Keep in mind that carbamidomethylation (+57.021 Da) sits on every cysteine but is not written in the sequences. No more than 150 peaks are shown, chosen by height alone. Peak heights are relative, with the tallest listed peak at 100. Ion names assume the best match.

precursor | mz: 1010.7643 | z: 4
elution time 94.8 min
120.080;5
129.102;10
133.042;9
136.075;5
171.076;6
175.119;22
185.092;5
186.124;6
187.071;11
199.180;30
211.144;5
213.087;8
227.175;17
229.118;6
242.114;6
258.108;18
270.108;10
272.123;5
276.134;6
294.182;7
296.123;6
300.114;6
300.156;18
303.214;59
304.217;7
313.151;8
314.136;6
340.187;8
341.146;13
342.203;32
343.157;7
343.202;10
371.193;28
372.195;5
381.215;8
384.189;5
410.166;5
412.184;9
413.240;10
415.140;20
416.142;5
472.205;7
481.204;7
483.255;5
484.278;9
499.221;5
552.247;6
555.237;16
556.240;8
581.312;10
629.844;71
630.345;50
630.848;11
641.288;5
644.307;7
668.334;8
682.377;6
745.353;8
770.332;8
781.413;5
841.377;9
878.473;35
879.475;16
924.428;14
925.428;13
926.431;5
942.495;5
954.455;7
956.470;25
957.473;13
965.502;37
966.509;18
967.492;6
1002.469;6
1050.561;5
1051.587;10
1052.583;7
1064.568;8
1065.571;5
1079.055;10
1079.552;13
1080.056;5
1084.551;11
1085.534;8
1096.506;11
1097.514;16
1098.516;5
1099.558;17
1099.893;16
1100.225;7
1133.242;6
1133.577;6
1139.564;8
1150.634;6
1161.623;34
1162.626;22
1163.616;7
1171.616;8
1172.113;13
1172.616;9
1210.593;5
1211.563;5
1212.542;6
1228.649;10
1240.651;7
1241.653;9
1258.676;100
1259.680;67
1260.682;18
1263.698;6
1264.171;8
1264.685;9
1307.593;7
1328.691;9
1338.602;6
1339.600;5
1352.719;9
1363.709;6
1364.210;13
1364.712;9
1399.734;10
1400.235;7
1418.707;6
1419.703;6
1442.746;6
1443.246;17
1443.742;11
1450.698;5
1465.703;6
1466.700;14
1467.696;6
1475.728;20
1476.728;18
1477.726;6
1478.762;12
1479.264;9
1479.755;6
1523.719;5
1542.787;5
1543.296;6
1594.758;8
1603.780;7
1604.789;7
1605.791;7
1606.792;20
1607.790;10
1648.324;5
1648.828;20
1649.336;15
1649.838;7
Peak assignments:
y1 +R: 175.12
y2 +K: 303.21
y5 +SYD: 668.33
y6 +L: 781.41
y7 +P: 878.47
y8 +S: 965.50
y8++: 483.26
y9 +V: 1064.57
y10 +P: 1161.62
y11 +P: 1258.68
y11++: 629.84
y12 +C: 1418.71
y13 +G: 1475.73
y14 +Q: 1603.78
y19++: 1079.06
y21++ +GK: 1171.62
y25++: 1363.71
y27++ +SA: 1442.75
y32++: 1648.32
b2 +IL: 227.18
b3 +D: 342.20
b4 +A: 413.24
b5 +A: 484.28
b6 +C: 644.31
b7 +T: 745.35
y11-NH3: 1241.65
b25-NH3++: 1210.59
a2: 199.18
int. SP: 185.09
int. GK: 186.12
int. DA: 187.07
int. PL: 211.14
int. PD: 213.09
int. LD: 229.12
int. DAA: 258.11
int. PDG: 270.11
int. AAE: 272.12
int. PPV: 294.18
int. TPD-H2O: 296.12
int. LDA: 300.16
int. TPD: 314.14
int. PLE: 340.19
int. PDGA: 341.15
int. LDAA: 371.19
int. PPVS: 381.22
int. PDGAA: 412.18
int. PLETLQ: 682.38
imm(C(cam)): 133.04
imm(Y): 136.08
y2 isotope: 304.22
int. LDAA isotope: 372.20
y11++ isotope: 630.35
y11++ 2nd isotope: 630.85
y7 isotope: 879.48
y8 isotope: 966.51
y9 isotope: 1065.57
y19++ isotope: 1079.55
y19++ 2nd isotope: 1080.06
y10 isotope: 1162.63
y21++ isotope: 1172.11
y21++ 2nd isotope: 1172.62
y11 isotope: 1259.68
y11 2nd isotope: 1260.68
y25++ isotope: 1364.21
y25++ 2nd isotope: 1364.71
y12 isotope: 1419.70
y27++ isotope: 1443.25
y27++ 2nd isotope: 1443.74
y13 isotope: 1476.73
y13 2nd isotope: 1477.73
y14 isotope: 1604.79
y14 2nd isotope: 1605.79
Candidate: ILDAACTPDGAASAAEALGKPLETLQGCPPVSPLSYDKR 90%
Share of listed intensity explained: 63% | Bond coverage: 22 of 38 | Precursor neutral mass: 4039.028 Da | Order taken from the database: P8-A12, S13-A14, A15-L18, G19-K20, P21-L25, S35-D37

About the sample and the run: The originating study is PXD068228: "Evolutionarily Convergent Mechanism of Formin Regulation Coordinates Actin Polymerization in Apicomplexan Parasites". This sample is of Toxoplasma gondii ME49 origin. Sample details: strain: ME49; extract: in-gel tryptic digest. Digested with trypsin. Measurements were performed with Orbitrap Eclipse as the instrument.